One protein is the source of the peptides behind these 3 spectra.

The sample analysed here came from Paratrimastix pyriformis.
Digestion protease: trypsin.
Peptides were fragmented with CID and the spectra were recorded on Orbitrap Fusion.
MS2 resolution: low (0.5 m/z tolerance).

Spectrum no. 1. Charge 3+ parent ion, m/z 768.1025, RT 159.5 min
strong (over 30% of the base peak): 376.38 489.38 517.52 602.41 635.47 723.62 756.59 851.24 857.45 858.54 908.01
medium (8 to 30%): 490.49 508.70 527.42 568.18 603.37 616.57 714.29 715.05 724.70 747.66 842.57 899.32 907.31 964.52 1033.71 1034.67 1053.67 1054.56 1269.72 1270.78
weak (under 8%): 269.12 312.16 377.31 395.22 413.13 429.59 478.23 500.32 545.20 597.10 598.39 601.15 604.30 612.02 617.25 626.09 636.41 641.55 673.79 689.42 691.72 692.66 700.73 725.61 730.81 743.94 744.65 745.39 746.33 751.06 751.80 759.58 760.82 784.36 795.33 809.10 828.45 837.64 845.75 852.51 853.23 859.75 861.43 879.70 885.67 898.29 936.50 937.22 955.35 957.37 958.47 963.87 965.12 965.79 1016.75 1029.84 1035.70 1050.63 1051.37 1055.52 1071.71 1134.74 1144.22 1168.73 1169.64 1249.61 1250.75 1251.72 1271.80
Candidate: [TMT6plex]-GYFFLPVDTPGNYILK[TMT6plex] (prob. 99%)
Labelled peaks:
ion	m/z
y1	376.38
y1 13C	377.31
y2	489.38
y2 13C	490.49
y7(2+)	517.52
b7(2+)	527.42
y8(2+)	568.18
y3	602.41
y3 13C	603.37
y9-H2O(2+)	616.57
b9(2+)	635.47
y11(2+)	723.62
y4-H2O	747.66
b13(2+)	851.24
b5	857.45
b5 13C	858.54
y5	879.70
b14(2+)	907.31
y7	1033.71
y7 13C	1034.67
b7	1053.67
b7 13C	1054.56
y8	1134.74
b8	1168.73
y9	1249.61
b9	1269.72

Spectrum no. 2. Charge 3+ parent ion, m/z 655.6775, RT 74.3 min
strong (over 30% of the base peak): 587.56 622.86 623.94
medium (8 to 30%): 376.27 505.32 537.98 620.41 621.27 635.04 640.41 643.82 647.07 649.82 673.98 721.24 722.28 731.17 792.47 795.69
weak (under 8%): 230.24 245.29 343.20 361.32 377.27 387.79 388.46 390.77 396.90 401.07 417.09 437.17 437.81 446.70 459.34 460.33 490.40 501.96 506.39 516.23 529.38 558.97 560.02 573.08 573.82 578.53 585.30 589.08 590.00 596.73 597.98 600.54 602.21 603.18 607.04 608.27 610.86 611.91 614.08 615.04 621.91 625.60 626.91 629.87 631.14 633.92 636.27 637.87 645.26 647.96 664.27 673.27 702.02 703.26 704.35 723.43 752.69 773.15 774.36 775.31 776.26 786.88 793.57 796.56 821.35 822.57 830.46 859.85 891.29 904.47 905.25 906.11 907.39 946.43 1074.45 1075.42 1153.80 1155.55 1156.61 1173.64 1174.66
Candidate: [TMT6plex]-QGSSLQDEVATDEK[TMT6plex] (prob. 99%)
Labelled peaks:
ion	m/z
y1	376.27
y1 13C	377.27
y2	505.32
y2 13C	506.39
b8(2+)	537.98
b9(2+)	587.56
y3	620.41
y3 13C	621.27
b10(2+)	622.86
precursor-H2O(3+)	649.82
y4	721.24
b12(2+)	731.17
y5	792.47
y5 13C	793.57
b13(2+) or y13-H2O(2+)	795.69
b6	830.46
b8	1074.45
b8 13C	1075.42
b9	1173.64
b9 13C	1174.66

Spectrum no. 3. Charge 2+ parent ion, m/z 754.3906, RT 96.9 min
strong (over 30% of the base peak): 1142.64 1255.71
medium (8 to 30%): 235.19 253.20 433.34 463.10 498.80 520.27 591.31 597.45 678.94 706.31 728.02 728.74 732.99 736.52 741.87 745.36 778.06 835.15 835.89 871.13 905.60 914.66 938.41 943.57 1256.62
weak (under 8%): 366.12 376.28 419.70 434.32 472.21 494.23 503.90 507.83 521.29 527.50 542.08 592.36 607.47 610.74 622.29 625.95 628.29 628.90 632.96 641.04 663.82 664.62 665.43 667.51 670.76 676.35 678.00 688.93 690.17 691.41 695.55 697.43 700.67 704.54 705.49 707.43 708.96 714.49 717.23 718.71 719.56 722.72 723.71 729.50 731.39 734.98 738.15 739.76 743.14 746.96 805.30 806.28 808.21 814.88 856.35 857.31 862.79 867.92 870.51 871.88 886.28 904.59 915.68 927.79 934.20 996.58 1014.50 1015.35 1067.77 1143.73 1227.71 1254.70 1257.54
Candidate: [TMT6plex]-TGAYSFSAQLPH (prob. 99%)
Labelled peaks:
ion	m/z
y2-H2O	235.19
y2	253.20
y3	366.12
y4	494.23
b4	622.29
b5-H2O	691.41
precursor-H2O(2+)	745.36
b6	856.35
b6 13C	857.31
b7	943.57
b8-H2O	996.58
b8	1014.50
b8 13C	1015.35
b9	1142.64
b9 13C	1143.73
b10	1255.71
b10 13C	1256.62

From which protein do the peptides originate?
Nodal modulator 3 (PAPYR_3891, A0ABQ8UQM5).

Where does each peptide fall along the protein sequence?
GYFFLPVDTPGNYILK (77-92), TGAYSFSAQLPH (361-372), QGSSLQDEVATDEK (944-957).

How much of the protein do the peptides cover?
The sequence coverage is 42 of 1213 residues, equal to 3%.